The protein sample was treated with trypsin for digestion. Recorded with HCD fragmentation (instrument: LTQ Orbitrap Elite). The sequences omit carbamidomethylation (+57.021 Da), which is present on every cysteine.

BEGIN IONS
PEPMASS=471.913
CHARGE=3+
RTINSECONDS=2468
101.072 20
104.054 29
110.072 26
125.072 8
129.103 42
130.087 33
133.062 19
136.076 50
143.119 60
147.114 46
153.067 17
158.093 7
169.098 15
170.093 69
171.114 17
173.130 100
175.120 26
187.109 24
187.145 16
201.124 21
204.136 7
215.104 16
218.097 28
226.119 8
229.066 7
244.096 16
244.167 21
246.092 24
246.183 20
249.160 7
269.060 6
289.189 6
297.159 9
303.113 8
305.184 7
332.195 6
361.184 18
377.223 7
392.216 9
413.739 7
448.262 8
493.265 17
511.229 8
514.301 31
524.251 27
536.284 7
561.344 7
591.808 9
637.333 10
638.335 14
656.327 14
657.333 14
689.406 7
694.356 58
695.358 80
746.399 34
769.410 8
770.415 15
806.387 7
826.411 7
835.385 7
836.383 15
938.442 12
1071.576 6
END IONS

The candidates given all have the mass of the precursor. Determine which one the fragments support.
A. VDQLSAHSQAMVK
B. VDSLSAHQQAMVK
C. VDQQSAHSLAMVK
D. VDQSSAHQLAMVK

D (VDQSSAHQLAMVK).

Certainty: 0.99
Fragment assignments:
y1+	147.114
y1-H2O+	129.103
y1-NH3+	130.087
immonium M	104.054
immonium H	110.072
a2+	187.109
immonium Q	101.072
y2+	246.183
b2+	215.104
y11-NH3++	591.808
y4+	448.262
y6+	689.406
y10++	536.284
y3+	377.223
y7++	413.739
y5+	561.344
y10+	1071.576